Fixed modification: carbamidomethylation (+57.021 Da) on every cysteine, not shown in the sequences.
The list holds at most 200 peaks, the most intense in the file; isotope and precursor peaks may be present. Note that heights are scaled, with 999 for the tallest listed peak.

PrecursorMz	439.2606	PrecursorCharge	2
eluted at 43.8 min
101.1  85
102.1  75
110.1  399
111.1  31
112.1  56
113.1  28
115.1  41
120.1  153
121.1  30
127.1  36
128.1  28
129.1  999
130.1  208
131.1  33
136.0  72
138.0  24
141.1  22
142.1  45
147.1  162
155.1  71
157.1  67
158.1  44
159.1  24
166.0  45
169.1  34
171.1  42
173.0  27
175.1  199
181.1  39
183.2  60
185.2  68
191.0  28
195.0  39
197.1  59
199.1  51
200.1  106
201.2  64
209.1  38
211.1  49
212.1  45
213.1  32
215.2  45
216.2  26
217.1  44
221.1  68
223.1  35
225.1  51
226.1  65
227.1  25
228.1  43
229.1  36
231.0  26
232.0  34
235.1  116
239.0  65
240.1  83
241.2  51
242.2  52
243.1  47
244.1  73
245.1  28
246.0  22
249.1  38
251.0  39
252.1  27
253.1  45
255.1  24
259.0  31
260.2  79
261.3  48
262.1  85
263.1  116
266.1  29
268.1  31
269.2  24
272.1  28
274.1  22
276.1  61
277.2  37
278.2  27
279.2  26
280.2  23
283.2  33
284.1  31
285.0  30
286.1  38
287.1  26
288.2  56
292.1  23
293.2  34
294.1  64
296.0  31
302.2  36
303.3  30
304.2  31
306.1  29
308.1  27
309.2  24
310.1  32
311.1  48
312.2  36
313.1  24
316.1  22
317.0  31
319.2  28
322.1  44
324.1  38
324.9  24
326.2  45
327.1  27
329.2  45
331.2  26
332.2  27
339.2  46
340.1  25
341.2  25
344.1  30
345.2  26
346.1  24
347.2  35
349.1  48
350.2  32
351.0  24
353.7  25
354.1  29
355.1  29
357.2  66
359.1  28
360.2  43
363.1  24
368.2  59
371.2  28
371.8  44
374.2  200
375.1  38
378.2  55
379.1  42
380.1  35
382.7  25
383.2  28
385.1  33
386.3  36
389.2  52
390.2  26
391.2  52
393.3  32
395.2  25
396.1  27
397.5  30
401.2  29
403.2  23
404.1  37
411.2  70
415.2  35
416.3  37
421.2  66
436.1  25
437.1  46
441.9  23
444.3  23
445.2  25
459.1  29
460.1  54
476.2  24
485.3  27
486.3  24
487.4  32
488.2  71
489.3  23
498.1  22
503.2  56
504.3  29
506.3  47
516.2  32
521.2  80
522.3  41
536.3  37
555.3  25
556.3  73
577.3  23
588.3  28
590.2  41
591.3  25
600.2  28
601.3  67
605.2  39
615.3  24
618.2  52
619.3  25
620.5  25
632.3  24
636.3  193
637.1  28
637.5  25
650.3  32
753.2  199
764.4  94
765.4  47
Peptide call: LKDFNIK
Conf.: 0.99
Chemical formula: C41H68N10O11 | Theoretical neutral mass: 876.5069 Da | Precursor error: -0.3 ppm | Backbone bonds with an ion: 6 of 6 | Taxon: Escherichia coli | Precursor neutral mass: 876.507 Da
Fragment annotation:
- 129.1: y1-H2O
- 374.2: y3
- 636.3: y5
- 147.1: y1
- 120.1: imm(F)
- 764.4: y6
- 521.2: y4
- 260.2: y2
- 225.1: b2-NH3
- 765.4: y6 isotope
- 375.1: y3 isotope
- 637.1: y5 isotope

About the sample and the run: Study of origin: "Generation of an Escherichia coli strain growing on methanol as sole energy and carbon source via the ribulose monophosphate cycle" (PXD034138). The sample is from Escherichia coli. Conditions of this sample: material: cells. Digested with trypsin. Data acquired on Orbitrap Fusion Lumos. Fragment masses are of low resolution, good to about 0.5 m/z.